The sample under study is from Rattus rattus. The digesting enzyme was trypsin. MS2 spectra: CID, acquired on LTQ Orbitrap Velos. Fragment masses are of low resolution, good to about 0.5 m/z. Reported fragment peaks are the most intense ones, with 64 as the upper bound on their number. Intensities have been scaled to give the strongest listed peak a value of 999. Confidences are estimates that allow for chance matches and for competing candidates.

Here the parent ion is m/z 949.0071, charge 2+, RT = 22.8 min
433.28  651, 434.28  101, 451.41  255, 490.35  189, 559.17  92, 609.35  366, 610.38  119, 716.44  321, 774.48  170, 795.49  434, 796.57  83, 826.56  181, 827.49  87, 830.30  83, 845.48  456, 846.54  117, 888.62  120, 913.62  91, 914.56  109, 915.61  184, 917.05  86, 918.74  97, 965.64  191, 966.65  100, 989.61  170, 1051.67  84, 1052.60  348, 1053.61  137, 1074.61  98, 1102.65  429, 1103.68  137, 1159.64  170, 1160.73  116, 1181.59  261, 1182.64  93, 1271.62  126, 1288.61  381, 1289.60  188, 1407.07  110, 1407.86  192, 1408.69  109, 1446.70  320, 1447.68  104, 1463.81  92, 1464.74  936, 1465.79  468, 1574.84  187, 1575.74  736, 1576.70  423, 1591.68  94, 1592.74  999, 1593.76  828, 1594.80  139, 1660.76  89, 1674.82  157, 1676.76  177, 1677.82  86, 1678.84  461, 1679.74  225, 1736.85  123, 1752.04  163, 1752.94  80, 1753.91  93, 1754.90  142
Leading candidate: [+304.2054]-QGPEESGLGEGTK[+304.2054] (very strong, 99%)
Mods: an iTRAQ 8-plex tag on the N-terminus and an iTRAQ 8-plex tag on K13
Elemental formula: C66[13C]14H133N21[15N]2O29
Explained intensity: 55%
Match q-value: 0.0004
Source protein: Myosin XVIIIa (Myo18a, A0A8I6AAE3)
Protein positions: 695-707
Neutral mass: 1896.000 Da
Order taken from the database: P3-E4, G11-T12
Interpreted peaks:
| m/z | ion |
|---|---|
| 433.28 | b1 |
| 434.28 | b1 isotope |
| 451.41 | y1 |
| 490.35 | b2 |
| 609.35 | y3 |
| 610.38 | y3 isotope |
| 716.44 | b4 |
| 795.49 | y5 |
| 796.57 | y5 isotope |
| 845.48 | b5 |
| 846.54 | b5 isotope |
| 914.56 | b6-H2O |
| 965.64 | y7 |
| 966.65 | y7 isotope |
| 989.61 | b7 |
| 1052.60 | y8 |
| 1053.61 | y8 isotope |
| 1074.61 | a8 |
| 1102.65 | b8 |
| 1103.68 | b8 isotope |
| 1159.64 | b9 |
| 1160.73 | b9 isotope |
| 1181.59 | y9 |
| 1182.64 | y9 isotope |
| 1271.62 | b10-NH3 |
| 1288.61 | b10 |
| 1289.60 | b10 isotope |
| 1407.86 | y11 |
| 1408.69 | y11 isotope |
| 1446.70 | b12 |
| 1447.68 | b12 isotope |
| 1464.74 | y12 |
| 1465.79 | y12 isotope |